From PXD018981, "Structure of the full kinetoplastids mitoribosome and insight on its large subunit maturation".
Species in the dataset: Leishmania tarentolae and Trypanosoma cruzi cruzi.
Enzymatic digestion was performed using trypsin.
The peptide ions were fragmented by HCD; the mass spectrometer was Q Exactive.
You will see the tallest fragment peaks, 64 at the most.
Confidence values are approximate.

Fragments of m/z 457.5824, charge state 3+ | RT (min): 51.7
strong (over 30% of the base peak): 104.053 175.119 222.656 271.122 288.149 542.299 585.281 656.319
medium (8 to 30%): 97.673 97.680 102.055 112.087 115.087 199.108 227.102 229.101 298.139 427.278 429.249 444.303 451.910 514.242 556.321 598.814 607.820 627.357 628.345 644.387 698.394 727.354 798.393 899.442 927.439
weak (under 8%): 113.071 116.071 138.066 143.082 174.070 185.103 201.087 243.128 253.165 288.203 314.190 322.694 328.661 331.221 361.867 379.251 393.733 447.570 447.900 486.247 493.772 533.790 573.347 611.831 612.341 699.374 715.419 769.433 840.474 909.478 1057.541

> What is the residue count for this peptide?
Its length is 12 residues.

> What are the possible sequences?
MRPEAAAAELRR
Confidence: very strong

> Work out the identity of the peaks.
E immonium 102.055, M immonium 104.053, R-NH3 immonium 112.087, internal AA-CO 115.087, internal AA 143.082, y1 175.119, internal PE-CO 199.108, internal EA 201.087, y3^2+ 222.656, internal PE 227.102, b2-NH3 271.122, b2 288.149, internal PEA 298.139, y2-NH3 314.190, y5^2+ 322.694, b6^2+ 328.661, y2 331.221, y10^3+ 361.867, y7^2+ 393.733, y3-NH3 427.278, y8^2+ 429.249, y3 444.303, parent-NH3^3+ 451.910, a4 486.247, y9^2+ 493.772, b4 514.242, y10-NH3^2+ 533.790, y10^2+ 542.299, y4-NH3 556.321, y4 573.347, b5 585.281, b11^2+ 598.814, y11-NH3^2+ 611.831, y5-NH3 627.357, y5 644.387, b6 656.319, y6-NH3 698.394, y6 715.419, b7 727.354, y7-NH3 769.433, b8 798.393, y8-NH3 840.474, a9 899.442, b9 927.439